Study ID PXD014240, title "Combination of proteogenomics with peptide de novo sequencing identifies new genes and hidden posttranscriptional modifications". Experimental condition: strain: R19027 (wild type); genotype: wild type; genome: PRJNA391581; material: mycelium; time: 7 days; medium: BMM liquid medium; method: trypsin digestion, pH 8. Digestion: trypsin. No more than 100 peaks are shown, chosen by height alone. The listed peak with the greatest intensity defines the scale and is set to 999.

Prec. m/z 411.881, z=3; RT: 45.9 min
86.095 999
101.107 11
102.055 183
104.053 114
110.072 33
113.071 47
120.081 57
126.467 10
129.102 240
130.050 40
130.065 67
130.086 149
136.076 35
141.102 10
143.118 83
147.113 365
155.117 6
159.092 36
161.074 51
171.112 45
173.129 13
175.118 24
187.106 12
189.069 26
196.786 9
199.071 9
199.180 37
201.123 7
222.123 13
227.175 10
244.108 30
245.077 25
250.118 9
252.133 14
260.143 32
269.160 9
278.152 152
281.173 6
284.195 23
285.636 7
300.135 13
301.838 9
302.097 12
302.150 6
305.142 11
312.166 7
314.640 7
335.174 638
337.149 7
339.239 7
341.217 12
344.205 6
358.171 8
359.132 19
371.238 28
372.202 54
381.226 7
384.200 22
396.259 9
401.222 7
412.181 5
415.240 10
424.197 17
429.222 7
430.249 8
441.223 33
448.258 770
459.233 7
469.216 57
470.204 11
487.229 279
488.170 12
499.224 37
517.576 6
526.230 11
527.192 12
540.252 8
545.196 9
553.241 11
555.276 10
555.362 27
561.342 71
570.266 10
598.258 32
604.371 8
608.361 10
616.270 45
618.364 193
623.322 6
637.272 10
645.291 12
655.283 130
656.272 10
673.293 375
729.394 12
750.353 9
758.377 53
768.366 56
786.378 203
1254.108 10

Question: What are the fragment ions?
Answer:
- 86.095: Imm-L/I
- 448.258: y4+
- 335.174: y3+
- 673.293: b6+
- 147.113: y1+
- 487.229: b4+
- 129.102: y1-H2O+
- 786.378: b7+
- 618.364: y6+
- 102.055: Imm-E
- 278.152: y2+
- 130.086: y1-NH3+
- 655.283: b6-H2O+
- 104.053: Imm-M
- 143.118: int. GL-CO
- 561.342: y5+
- 469.216: b4-H2O+
- 768.366: b7-H2O+
- 372.202: b3+
- 758.377: a7+
- 161.074: int. GM-CO
- 616.270: b5+
- 171.112: int. GL
- 199.180: int. LL-CO
- 159.092: Imm-W
- 598.258: b5-H2O+
- 260.143: y2-H2O+
- 244.108: int. GW
- 189.069: int. GM
- 245.077: int. DE
- 284.195: int. GLL
- 359.132: int. GWD
- 729.394: y7-H2O+
- 302.097: int. DEG
- 341.217: int. GLLG
- 101.107: a1+
- 470.204: b4-NH3+
- 415.240: int. LLGM
- 227.175: int. LL
- 656.272: b6-NH3+
- 430.249: y4-H2O+
- 459.233: a4+
- 337.149: b6++
- 344.205: a3+
- 302.150: int. LGM
- 281.173: y5++

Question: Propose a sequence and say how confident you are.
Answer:
#1 KGWDEGLLGMK	0.99

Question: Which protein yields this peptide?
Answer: peptidylprolyl isomerase (SMACR_04446, A0A8S8ZUN0), residues 120 to 130.